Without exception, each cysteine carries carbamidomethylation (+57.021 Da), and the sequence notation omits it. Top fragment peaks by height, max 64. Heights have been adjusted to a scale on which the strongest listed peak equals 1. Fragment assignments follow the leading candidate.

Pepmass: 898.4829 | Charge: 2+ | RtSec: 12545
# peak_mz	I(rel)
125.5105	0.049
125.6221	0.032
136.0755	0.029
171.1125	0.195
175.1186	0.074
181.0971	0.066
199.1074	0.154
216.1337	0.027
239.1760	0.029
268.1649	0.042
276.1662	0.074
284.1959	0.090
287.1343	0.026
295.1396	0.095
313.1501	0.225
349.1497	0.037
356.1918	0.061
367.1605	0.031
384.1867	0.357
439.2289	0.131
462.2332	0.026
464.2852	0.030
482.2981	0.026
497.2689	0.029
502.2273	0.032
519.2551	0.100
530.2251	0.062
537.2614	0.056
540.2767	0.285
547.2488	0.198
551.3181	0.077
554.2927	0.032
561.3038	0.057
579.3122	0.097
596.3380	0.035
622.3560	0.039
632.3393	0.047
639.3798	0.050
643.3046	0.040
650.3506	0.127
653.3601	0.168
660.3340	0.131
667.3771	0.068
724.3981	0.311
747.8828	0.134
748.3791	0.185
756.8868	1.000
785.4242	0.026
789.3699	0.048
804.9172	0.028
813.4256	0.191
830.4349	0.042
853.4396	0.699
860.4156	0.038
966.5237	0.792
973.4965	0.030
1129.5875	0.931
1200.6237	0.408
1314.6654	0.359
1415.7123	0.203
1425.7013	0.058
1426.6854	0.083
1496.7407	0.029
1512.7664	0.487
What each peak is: 136.0755: imm. Y | 171.1125: b2 | 175.1186: y1 | 181.0971: internal PT-H2O | 199.1074: internal PT | 268.1649: internal GLP | 276.1662: y2 | 284.1959: b3 | 287.1343: internal TNA | 295.1396: internal PTN-H2O | 313.1501: internal PTN | 349.1497: internal NAY | 384.1867: internal PTNA | 439.2289: y3 | 462.2332: internal NAYI | 464.2852: b5-H2O | 482.2981: b5 | 540.2767: y4 | 547.2488: internal PTNAY | 579.3122: b6-NH3 | 596.3380: b6 | 639.3798: a7 | 650.3506: b7-NH3 | 653.3601: y5 | 660.3340: internal PTNAYI | 667.3771: b7 | 724.3981: y6 | 747.8828: y13-H2O^2 | 748.3791: y13-NH3^2 | 756.8868: y13^2 | 804.9172: y14-NH3^2 | 813.4256: y14^2 | 830.4349: b8 | 853.4396: y7 | 966.5237: y8 | 1129.5875: y9 | 1200.6237: y10 | 1314.6654: y11 | 1415.7123: y12 | 1512.7664: y13
Leading candidate: LGLPTNAYIEALTYTR
Confidence: very high, 99%
Monoisotopic mass: 1794.9516 Da
Intensity explained: 89%
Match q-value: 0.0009
Neutral mass: 1794.951 Da

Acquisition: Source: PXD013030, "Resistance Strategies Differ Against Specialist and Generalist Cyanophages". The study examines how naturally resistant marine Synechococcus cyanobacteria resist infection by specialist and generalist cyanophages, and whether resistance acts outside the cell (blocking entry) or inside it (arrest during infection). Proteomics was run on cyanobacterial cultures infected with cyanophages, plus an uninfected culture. Experimental condition: organism: Synechococcus; treatment: cyanophage infection. Proteins were cut into peptides with trypsin. The instrument was Q Exactive, and the fragmentation method was HCD.